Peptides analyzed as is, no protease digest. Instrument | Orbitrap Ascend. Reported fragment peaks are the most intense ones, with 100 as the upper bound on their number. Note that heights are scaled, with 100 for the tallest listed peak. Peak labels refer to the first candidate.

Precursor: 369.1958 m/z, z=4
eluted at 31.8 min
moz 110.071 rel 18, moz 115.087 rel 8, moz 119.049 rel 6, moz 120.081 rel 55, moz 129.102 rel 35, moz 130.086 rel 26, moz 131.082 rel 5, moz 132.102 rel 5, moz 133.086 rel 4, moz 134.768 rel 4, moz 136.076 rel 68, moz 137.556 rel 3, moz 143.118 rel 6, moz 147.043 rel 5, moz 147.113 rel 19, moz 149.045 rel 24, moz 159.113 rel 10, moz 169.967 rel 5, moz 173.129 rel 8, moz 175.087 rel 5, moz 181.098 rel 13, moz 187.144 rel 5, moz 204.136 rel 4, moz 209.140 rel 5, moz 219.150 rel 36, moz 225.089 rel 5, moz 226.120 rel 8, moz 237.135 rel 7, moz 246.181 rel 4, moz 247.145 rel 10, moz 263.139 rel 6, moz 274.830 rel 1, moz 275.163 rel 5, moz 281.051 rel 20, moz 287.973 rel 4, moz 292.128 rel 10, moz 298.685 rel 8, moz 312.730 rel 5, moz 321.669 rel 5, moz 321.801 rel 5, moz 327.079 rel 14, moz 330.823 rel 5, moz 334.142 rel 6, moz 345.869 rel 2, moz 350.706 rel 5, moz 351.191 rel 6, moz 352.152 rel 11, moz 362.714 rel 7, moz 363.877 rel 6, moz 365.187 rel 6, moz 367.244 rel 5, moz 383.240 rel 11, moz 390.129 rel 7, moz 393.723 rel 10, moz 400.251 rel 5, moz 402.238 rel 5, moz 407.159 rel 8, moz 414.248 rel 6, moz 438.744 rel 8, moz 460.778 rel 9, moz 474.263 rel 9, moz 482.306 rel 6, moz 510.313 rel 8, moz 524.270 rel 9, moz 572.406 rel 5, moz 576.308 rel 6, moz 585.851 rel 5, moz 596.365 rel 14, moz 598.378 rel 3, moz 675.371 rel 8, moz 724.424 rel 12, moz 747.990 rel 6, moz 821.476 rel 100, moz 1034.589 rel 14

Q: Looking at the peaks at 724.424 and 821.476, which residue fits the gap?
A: A gap of 97.052 fits proline (P), residue mass 97.053.

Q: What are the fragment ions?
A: 147.113 is y1; 246.181 is y2; 383.240 is y3; 596.365 is y5; 298.685 is y5^2; 724.424 is y6; 362.714 is y6^2; 821.476 is y7; 247.145 is b2; 129.102 is y1-18; 130.086 is y1-17; 524.270 is y9-17^2; 219.150 is a2; 209.140 is int. HV-28; 226.120 is int. PQ; 237.135 is int. HV; 263.139 is int. VY; 292.128 is int. YQ; 351.191 is int. GRH; 407.159 is int. YQD; 675.371 is int. PQGRHV; 110.071 is Imm-H; 120.081 is Imm-F; 136.076 is Imm-Y

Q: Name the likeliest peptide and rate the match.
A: {"FVYQDPQGRHVK": "almost certain"}

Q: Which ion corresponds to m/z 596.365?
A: mz=596.365; ion=y5; description=the last 5 residues (GRHVK), charge 1+

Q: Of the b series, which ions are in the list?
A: b2.